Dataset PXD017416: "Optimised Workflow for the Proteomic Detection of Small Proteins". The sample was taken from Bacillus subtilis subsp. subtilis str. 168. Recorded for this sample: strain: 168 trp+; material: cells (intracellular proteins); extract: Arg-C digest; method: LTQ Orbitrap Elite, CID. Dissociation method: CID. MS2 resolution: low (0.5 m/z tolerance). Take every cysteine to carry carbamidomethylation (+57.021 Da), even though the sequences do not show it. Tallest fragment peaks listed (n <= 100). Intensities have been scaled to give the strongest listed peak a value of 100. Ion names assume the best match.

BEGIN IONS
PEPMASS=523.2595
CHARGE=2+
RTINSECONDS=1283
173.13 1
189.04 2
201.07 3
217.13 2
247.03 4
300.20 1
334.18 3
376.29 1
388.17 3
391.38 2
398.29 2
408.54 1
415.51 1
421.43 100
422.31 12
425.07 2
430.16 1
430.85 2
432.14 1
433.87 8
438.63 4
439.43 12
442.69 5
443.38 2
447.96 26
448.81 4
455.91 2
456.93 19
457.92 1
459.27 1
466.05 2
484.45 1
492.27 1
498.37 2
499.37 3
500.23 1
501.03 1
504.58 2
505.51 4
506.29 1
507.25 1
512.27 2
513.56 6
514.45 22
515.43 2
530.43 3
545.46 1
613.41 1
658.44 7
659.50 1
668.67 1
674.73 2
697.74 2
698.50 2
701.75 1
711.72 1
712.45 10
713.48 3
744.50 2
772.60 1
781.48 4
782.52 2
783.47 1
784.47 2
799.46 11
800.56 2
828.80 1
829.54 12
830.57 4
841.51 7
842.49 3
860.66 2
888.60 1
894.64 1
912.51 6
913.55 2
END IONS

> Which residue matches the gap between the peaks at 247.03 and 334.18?
The two peaks differ by 87.15; this matches serine (S), residue mass 87.03.

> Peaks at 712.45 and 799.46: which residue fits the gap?
Difference 87.01, in line with serine (S) (residue mass 87.03).

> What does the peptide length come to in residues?
Peptide length = 10 residues.

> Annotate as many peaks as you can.
247.03 y2 +LD
334.18 y3 +S
530.43 y5 +PV
658.44 y6 +K
829.54 y8 +GN
217.13 b2 +DT
388.17 b4 +GN
712.45 b7 +KPV
799.46 b8 +S
512.27 y5-H2O
499.37 b5-NH3
781.48 b8-H2O
447.96 b9-H2O++
456.93 b9++ or y9-H2O++
514.45 parent-H2O++
500.23 b5-NH3 iso1
659.50 y6 iso1
713.48 b7 iso1
782.52 b8-H2O iso1
800.56 b8 iso1
830.57 y8 iso1

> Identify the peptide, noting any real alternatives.
DTGNKPVSLD
Reliability: 99%

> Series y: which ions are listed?
y2, y3, y5, y6 and y8.

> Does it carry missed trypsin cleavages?
There are none.